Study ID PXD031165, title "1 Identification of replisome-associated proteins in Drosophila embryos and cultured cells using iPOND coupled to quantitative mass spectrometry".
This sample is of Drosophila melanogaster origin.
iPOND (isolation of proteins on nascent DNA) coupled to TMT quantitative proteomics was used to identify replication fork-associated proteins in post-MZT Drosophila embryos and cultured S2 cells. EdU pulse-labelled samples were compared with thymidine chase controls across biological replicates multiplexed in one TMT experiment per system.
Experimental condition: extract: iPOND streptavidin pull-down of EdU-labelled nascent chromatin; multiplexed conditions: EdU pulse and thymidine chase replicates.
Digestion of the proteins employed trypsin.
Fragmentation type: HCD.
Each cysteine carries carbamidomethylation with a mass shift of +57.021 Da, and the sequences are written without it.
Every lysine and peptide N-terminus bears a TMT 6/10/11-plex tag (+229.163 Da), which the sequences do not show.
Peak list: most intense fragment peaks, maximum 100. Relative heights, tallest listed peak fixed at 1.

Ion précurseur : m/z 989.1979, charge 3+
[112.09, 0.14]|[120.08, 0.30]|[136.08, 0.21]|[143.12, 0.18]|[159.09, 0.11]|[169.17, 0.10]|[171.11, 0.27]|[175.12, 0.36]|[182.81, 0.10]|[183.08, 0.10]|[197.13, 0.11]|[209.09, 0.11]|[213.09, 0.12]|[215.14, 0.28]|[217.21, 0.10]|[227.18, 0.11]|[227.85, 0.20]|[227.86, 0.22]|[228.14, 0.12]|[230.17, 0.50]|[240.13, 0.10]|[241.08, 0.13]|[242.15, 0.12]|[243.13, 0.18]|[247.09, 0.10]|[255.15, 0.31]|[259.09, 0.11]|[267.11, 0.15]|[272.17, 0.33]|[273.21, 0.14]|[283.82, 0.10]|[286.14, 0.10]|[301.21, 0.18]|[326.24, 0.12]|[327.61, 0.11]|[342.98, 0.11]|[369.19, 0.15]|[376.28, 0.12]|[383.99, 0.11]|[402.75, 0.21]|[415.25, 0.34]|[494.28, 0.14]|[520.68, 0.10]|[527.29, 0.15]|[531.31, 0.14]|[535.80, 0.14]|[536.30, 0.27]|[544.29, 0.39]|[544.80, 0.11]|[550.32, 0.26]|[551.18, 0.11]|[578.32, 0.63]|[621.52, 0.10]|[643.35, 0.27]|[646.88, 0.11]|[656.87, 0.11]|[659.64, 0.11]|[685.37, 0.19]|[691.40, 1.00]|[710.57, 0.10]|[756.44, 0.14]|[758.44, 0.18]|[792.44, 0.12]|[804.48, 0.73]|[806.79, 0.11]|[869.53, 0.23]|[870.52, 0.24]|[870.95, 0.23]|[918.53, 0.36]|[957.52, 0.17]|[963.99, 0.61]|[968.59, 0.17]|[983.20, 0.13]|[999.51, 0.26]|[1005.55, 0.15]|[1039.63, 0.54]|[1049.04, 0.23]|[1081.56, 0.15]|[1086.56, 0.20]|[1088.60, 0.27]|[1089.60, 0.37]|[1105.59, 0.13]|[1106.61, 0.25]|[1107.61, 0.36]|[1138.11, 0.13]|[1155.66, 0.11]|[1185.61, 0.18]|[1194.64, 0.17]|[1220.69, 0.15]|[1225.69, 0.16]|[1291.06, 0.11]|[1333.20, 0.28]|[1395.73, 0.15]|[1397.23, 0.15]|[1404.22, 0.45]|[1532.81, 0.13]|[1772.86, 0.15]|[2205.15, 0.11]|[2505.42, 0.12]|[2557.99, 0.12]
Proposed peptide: ANYLLNSTIAGLEEADAVLLVGTNPR with a sodium ion in place of a proton (+21.982 Da); the site is not settled
Confidence in the match: 90%
Neutral mass: 2964.572 Da
Peak assignments:
immonium R-NH3: 112.09
immonium Y: 136.08
int GL-CO: 143.12
int GL: 171.11
y1: 175.12
int TI-H2O: 197.13
int TI: 215.14
int LL: 227.18
int LN: 228.14
cleaved tag: 230.17
int IAG: 242.15
y2-NH3: 255.15
y2: 272.17
a1: 273.21
int DAV: 286.14
b1: 301.21
int VLL: 326.24
y3-NH3: 369.19
b2: 415.25
y5: 544.29
a3: 550.32
b3: 578.32
y6: 643.35
b4: 691.40
y7: 756.44
b5: 804.48
y8: 869.53
y8 isotope: 870.52
b6: 918.53
y9: 968.59
p-H2O+++: 983.20
b7: 1005.55
y10: 1039.63
y21++: 1081.56
b8-H2O: 1088.60
b8: 1106.61
y22++: 1138.11
y23++: 1194.64
y12: 1225.69
y25++: 1333.20